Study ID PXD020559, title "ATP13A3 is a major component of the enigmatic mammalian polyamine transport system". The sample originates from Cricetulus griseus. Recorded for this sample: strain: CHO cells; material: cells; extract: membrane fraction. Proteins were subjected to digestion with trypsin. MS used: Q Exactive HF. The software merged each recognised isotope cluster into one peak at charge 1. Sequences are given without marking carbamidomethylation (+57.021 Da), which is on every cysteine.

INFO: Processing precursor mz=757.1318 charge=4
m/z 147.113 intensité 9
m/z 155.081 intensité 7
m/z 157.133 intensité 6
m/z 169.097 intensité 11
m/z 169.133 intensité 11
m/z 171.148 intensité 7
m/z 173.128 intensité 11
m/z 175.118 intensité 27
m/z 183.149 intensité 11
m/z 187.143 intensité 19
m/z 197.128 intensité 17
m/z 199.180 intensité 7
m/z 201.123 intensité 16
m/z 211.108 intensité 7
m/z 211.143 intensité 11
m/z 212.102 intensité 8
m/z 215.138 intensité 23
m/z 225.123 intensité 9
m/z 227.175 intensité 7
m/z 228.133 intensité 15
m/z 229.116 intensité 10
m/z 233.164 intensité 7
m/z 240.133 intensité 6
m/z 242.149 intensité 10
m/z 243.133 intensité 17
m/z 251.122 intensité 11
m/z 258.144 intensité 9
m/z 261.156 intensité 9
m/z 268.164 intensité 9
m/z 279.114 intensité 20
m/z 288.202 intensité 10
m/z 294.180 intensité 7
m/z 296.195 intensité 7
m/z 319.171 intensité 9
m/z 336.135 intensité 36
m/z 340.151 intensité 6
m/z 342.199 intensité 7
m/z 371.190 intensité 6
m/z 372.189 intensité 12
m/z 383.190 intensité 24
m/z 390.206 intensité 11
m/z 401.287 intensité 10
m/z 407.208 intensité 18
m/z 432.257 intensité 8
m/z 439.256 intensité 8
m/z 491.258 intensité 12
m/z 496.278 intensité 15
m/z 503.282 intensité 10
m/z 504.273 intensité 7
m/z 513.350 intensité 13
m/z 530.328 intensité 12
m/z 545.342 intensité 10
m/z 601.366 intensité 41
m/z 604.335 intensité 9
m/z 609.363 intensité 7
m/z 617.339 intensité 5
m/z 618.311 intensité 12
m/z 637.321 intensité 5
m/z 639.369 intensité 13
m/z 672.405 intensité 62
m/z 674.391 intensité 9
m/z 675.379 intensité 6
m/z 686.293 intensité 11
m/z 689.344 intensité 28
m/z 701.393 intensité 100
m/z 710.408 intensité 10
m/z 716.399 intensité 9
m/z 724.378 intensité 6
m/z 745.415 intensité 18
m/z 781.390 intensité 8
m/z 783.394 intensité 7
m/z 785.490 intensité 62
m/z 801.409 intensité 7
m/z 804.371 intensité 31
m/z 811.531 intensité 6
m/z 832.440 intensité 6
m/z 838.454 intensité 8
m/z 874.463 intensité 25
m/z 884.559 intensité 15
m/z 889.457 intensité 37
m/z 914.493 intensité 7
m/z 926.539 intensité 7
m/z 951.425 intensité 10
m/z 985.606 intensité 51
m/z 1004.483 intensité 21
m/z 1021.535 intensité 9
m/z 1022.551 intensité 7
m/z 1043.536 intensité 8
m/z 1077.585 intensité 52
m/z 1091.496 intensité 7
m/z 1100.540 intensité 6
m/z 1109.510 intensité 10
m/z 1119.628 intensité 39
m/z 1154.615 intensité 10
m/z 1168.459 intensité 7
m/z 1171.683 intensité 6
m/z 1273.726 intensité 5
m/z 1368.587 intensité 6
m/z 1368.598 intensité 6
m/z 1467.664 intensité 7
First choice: ELFLQTAAPAIEKDFIEGTFDADNLEK
How sure: fairly confident, 90%
Modified residues: none
Formula: C137H209N31O46
Backbone bonds with an ion: 10 of 26
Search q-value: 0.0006
Protein match: 39S ribosomal protein L41, mitochondrial (Mrpl41, G3I5Y6)
Neutral mass: 3024.498 Da
Residues whose order the peaks leave open: E1-L2, Q5-A8, P9-E17, G18-T19, D23-E26
Fragment ions:
* 147.113 = y1
* 215.138 = a2
* 225.123 = b2-H2O
* 243.133 = b2
* 258.144 = y2-H2O
* 372.189 = b3-H2O
* 390.206 = b3
* 503.282 = b4
* 618.311 = y5
* 689.344 = y6
* 804.371 = y7
* 874.463 = b8
* 951.425 = y8
* 1091.496 = y10-H2O
* 1109.510 = y10